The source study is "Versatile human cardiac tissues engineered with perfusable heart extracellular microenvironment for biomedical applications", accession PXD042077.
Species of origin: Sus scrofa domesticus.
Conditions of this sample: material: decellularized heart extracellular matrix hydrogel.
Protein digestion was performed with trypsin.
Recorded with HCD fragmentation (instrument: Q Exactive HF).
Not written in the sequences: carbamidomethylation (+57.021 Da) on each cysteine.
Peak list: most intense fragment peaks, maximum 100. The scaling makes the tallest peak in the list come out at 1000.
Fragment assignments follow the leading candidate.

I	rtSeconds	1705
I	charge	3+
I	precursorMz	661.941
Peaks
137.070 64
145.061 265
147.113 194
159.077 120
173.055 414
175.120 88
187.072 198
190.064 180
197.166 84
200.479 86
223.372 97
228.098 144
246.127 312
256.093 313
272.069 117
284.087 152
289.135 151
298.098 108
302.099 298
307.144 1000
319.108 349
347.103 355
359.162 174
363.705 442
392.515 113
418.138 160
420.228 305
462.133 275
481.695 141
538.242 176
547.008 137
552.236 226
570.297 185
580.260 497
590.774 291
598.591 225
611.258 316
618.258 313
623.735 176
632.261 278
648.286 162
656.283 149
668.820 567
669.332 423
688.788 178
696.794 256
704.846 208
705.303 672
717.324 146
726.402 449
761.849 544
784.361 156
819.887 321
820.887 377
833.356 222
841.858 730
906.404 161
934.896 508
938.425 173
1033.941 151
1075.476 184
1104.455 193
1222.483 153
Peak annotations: 147.11: y1 +K | 307.14: y2 +C | 420.23: y3 +I | 580.26: y4 +C | 717.32: y5 +H | 359.16: y5^2+ | 590.77: y9^2+ | 648.29: y10^2+ +D | 705.30: y11^2+ +N | 761.85: y12^2+ +I | 841.86: y13^2+ +C | 934.90: y15^2+ +GE | 173.06: b2 +N[Deamidated]G | 302.10: b3 +E | 462.13: b4 +C | 1104.46: b10 | 289.14: y2-H2O | 696.79: y11-NH3^2+ | 833.36: y13-NH3^2+ | 284.09: b3-H2O | 145.06: a2 | 159.08: int(GE-CO) | 187.07: int(GE) | 298.10: int(HC) | 347.10: int(GEC)
Top hit: N[Deamidated]GECINDRGSYHCICK
Match confidence: high, 99%
Other candidates: none
Bond coverage: 13 of 15
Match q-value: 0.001
Neutral mass: 1982.801 Da
Order not fixed by the main ion series: R8-S10